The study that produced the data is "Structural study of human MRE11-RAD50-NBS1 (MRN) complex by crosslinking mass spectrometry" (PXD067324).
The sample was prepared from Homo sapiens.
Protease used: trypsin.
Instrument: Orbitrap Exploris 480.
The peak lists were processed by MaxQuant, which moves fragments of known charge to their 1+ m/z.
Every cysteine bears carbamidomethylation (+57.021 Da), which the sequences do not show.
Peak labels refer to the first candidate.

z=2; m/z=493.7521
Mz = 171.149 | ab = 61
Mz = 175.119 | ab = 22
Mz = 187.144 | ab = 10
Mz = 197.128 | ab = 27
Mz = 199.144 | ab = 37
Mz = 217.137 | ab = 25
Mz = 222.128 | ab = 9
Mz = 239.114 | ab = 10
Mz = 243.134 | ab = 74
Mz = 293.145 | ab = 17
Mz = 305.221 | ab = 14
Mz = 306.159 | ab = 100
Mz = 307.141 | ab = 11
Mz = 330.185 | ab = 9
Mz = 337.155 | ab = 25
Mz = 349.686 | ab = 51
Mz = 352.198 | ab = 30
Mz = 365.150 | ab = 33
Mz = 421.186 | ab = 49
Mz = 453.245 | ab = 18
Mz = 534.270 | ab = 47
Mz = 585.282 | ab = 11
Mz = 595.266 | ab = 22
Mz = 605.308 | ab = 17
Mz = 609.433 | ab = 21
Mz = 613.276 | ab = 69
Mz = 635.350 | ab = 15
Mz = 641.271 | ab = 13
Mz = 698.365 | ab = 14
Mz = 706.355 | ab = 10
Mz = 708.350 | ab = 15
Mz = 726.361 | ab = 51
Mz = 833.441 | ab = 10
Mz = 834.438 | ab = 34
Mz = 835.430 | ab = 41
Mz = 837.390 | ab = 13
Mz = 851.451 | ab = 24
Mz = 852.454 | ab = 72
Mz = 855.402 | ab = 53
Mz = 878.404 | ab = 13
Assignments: {"b3 +TLH": 352.198, "b4 +T": 453.245, "b5 +C": 613.276, "b5^2": 307.141, "b6 +L": 726.361, "b7 +E": 855.402, "y2-H2O": 243.134, "b2-H2O": 197.128, "b5-H2O": 595.266, "b6-H2O": 708.350, "b7-H2O": 837.390, "a2": 187.144, "a5": 585.282, "a6": 698.365}
Peptide call: TLHTCLEL (98%)
Modifications: only the fixed ones; Precursor mass error: -0.6 ppm; Matched intensity: 35%; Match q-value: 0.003; Source protein: Double-strand break repair protein MRE11 (MRE11, P49959); Protein positions: 71-78; Species: Homo sapiens; Termini: one end was not made by the enzyme